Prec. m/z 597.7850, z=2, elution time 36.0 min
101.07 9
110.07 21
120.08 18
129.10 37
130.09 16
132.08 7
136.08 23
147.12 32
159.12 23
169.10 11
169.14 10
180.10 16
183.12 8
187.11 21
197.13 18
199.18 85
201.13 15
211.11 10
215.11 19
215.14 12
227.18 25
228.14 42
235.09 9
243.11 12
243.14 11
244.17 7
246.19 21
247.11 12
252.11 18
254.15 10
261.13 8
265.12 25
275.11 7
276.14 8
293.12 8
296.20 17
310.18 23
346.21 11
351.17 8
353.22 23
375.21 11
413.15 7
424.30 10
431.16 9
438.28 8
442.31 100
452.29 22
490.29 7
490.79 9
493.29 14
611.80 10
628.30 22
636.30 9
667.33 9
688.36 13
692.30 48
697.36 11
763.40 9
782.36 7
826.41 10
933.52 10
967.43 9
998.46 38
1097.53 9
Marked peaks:
147.12: y1 +K
351.17: y3 +GM[+15.9949]
692.30: y6 +PED
967.43: y8 +FQ
228.14: b2 +IN
375.21: b3 +F
129.10: y1-H2O
130.09: y1-NH3
628.30: y6-CH4SO
211.11: b2-NH3
101.07: imm Q
120.08: imm F
Ranked matches:
  INFQPEDGM[+15.9949]K (0.98)
Modified residues: oxidation on M9; Molecular formula: C51H79N13O18S; Calculated monoisotopic mass: 1193.5387 Da; Error: +14.0 ppm; Backbone bonds with an ion: 5 of 9; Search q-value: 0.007; From protein: Exodeoxyribonuclease 7 large subunit (xseA, A0A291KHF5); Protein's organism: Brochothrix thermosphacta; Measured neutral mass: 1193.555 Da; Order taken from the database: I1-N2, P5-D7, G8-M9
Apparently also in the isolation window: IIEYSSVGDESGDKYK (3+, m/z 597.30): b2 227.18, y2 310.18, y3 438.28, y6 697.36, y7 826.41, y9 998.46, y10 1097.53

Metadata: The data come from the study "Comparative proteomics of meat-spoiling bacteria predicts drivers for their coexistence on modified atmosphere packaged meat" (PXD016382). Experimental condition: material: bacterial cells; medium: meat simulation medium; time: exponential growth phase. Digest: trypsin. Acquisition details: instrument Q Exactive HF-X, fragmentation HCD.